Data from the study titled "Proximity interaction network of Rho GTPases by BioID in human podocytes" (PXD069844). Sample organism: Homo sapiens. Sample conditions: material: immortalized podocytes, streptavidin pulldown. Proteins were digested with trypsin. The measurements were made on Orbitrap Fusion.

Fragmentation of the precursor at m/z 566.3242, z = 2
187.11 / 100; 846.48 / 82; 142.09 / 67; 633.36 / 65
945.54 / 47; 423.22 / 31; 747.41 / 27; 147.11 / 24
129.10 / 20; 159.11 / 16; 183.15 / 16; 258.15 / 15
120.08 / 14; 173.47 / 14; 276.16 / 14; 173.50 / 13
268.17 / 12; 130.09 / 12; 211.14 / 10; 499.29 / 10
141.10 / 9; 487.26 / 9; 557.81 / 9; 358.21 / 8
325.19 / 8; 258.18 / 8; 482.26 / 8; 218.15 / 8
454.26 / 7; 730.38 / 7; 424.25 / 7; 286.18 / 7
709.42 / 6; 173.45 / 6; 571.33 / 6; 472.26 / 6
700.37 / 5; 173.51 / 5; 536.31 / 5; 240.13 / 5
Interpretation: K(cm)VVNPLFEK (75%); alternatively anything else (25%)
Precursor neutral mass: 1130.634 Da
Ion assignments: 120.08 [immonium F] | 129.10 [y1-H2O] | 130.09 [y1-NH3] | 147.11 [y1] | 159.11 [a1] | 183.15 [internal-PL-CO] | 211.14 [internal-PL] | 258.15 [y2-H2O] | 258.18 [a2] | 268.17 [b2-H2O] | 276.16 [y2] | 286.18 [b2] | 325.19 [internal-NPL] | 358.21 [internal-PLF] | 423.22 [y3] | 424.25 [internal-VNPL] | 472.26 [internal-NPLF] | 482.26 [b4-NH3] | 487.26 [internal-PLFE] | 499.29 [b4] | 536.31 [y4] | 557.81 [p-NH3²⁺] | 633.36 [y5] | 709.42 [b6] | 730.38 [y6-NH3] | 747.41 [y6] | 846.48 [y7] | 945.54 [y8]